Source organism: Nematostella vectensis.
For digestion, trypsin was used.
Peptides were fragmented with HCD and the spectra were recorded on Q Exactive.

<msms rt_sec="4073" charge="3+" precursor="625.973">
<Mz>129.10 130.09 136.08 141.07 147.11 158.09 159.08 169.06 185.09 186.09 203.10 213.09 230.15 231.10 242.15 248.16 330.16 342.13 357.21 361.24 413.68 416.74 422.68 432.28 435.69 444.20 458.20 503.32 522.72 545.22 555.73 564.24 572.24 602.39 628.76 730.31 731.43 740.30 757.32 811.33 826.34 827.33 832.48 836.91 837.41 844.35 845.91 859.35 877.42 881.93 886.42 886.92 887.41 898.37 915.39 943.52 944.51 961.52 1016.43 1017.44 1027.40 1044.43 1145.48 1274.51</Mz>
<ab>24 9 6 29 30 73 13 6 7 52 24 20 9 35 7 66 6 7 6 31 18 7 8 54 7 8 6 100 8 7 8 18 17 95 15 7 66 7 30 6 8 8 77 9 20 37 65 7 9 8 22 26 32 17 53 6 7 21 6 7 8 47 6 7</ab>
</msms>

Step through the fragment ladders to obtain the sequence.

With m/z 625.973 and charge 3+, the precursor has a neutral mass of 1874.897 Da.

y fragments, read from the C-terminus, starting with one water and one proton (19.018):
y1 147.11: +128.09 = K
y2 248.16: +101.05 = T
y3 361.24: +113.08 = L/I
y4 432.28: +71.04 = A
y5 503.32: +71.04 = A
y6 602.39: +99.07 = V
y7 731.43: +129.04 = E
y8 832.48: +101.05 = T
y9 961.52: +129.04 = E
Remainder from the last y ion to MH+: 914.38 = a gap, left open

The b series goes from the N-terminus, and its starting value is a proton (1.007):
b2 186.09: +185.08 = maybe A + N, or G + Q; order not shown
b ion 757.32: +571.23 = a gap, left open
b ion 844.35: +87.03 = S
b ion 915.39: +71.04 = A
b ion 1044.43: +129.04 = E
b ion 1145.48: +101.05 = T
b ion 1274.51: +129.03 = E

What the steps support is <185.08><571.23>SAETEVAALTK; they leave the rest open. L stands for leucine or isoleucine, which have the same mass.

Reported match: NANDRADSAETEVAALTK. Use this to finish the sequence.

Gap 185.08 -> NA (185.080)
Gap 571.23 -> NDRAD (571.235)
Whole peptide: calculated 1874.897 Da, measured 1874.897.

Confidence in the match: secure
Fragment ions:
* 129.10 = y1-H2O+
* 130.09 = y1-NH3+
* 141.07 = int(SA-H2O)
* 147.11 = y1+
* 158.09 = a2+
* 159.08 = int(SA)
* 169.06 = b2-NH3+
* 186.09 = b2+
* 203.10 = int(ET-CO)
* 213.09 = int(ET-H2O)
* 230.15 = y2-H2O+
* 231.10 = int(ET)
* 242.15 = int(VAA)
* 248.16 = y2+
* 330.16 = int(TEV)
* 357.21 = y7-H2O++
* 361.24 = y3+
* 413.68 = b8-H2O++
* 416.74 = y8++
* 422.68 = b8++
* 432.28 = y4+
* 458.20 = b9++
* 503.32 = y5+
* 522.72 = b10++
* 564.24 = b11-H2O++
* 602.39 = y6+
* 628.76 = b12-H2O++
* 731.43 = y7+
* 740.30 = b7-NH3+
* 757.32 = b7+
* 826.34 = b8-H2O+
* 827.33 = b8-NH3+
* 832.48 = y8+
* 836.91 = y16-H2O++
* 837.41 = y16-NH3++
* 844.35 = b8+
* 845.91 = y16++
* 898.37 = b9-NH3+
* 915.39 = b9+
* 943.52 = y9-H2O+
* 961.52 = y9+
* 1027.40 = b10-NH3+
* 1044.43 = b10+
* 1145.48 = b11+
* 1274.51 = b12+